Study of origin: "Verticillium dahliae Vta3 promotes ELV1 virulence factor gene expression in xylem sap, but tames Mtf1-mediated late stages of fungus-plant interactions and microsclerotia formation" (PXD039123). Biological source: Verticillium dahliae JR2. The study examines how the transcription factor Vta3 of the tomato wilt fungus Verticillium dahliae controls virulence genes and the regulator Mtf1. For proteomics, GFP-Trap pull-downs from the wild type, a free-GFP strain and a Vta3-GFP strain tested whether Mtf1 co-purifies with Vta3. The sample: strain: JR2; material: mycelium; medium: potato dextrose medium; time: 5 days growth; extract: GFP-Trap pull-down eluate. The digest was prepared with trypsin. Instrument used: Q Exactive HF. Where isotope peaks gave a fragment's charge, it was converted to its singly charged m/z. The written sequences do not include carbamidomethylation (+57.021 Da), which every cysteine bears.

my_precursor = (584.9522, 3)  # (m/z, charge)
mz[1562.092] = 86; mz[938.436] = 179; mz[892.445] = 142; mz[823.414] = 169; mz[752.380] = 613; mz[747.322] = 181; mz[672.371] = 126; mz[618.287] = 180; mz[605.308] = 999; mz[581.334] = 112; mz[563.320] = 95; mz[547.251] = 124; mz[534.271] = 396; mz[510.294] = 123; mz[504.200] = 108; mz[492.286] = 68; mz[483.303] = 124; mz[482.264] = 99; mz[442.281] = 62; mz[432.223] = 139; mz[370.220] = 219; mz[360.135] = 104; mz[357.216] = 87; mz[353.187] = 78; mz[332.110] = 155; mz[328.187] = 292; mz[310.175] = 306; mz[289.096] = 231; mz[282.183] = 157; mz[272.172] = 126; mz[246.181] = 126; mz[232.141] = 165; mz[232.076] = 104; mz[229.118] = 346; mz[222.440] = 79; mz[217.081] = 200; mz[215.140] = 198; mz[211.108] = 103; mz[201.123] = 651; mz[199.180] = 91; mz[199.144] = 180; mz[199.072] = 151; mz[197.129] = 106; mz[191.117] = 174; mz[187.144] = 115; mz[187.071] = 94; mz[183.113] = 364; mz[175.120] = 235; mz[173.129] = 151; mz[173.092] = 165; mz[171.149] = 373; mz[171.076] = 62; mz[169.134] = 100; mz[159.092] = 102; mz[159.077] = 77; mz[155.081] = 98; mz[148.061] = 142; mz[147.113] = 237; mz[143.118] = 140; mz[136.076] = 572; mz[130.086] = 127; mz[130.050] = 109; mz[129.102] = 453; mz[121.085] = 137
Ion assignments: 147.113 = y1 +K; 246.181 = y2 +V; 534.271 = y4 +CQ; 605.308 = y5 +A; 752.380 = y6 +F; 823.414 = y7 +A; 938.436 = y8 +D; 229.118 = b2 +EV; 328.187 = b3 +V; 129.102 = y1-H2O; 130.086 = y1-NH3; 357.216 = y3-NH3; 211.108 = b2-H2O; 310.175 = b3-H2O; 510.294 = b5-H2O; 581.334 = b6-H2O; 201.123 = a2; 332.110 = internal-SED; 360.135 = internal-ACQ
Best candidate: EVVVTASEDAFACQVK
Est. probability: 0.99
Monoisotopic mass: 1751.8400 Da
Mass error: -3.0 ppm
Explained intensity: 45%
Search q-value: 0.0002
Precursor neutral mass: 1751.835 Da